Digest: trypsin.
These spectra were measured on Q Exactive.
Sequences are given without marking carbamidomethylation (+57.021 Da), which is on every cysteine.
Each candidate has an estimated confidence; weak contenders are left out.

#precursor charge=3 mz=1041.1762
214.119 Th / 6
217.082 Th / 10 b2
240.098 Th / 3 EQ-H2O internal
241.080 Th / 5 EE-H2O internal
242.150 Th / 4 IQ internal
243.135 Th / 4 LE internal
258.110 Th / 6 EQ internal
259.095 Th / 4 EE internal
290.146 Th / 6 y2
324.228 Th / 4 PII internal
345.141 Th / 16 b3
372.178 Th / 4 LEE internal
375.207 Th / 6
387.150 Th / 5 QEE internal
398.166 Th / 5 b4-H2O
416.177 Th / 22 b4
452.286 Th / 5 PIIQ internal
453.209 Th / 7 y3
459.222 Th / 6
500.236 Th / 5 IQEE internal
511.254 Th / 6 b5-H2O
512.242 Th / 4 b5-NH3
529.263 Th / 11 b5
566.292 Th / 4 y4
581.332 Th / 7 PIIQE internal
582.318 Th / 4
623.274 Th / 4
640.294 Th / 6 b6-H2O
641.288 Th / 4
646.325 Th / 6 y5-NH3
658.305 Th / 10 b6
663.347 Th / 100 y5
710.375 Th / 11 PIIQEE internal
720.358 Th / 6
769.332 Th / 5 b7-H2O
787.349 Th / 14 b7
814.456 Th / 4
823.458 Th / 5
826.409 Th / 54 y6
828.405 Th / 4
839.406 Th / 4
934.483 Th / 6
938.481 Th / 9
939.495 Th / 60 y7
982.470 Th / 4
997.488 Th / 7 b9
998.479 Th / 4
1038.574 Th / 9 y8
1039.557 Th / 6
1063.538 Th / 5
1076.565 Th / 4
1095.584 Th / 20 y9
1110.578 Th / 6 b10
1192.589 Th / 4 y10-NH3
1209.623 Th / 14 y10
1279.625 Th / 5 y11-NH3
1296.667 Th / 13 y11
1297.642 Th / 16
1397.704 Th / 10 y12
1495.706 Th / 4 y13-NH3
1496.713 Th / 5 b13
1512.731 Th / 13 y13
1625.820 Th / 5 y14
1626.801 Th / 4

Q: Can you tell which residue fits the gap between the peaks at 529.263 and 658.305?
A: The step is 129.042; glutamate (E) has residue mass 129.043 and matches it.

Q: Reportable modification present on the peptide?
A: No, nothing to report.

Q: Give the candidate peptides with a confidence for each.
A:
  SEQALEEPIIQEELDTSNGVLYPLYDR (confidence 99%)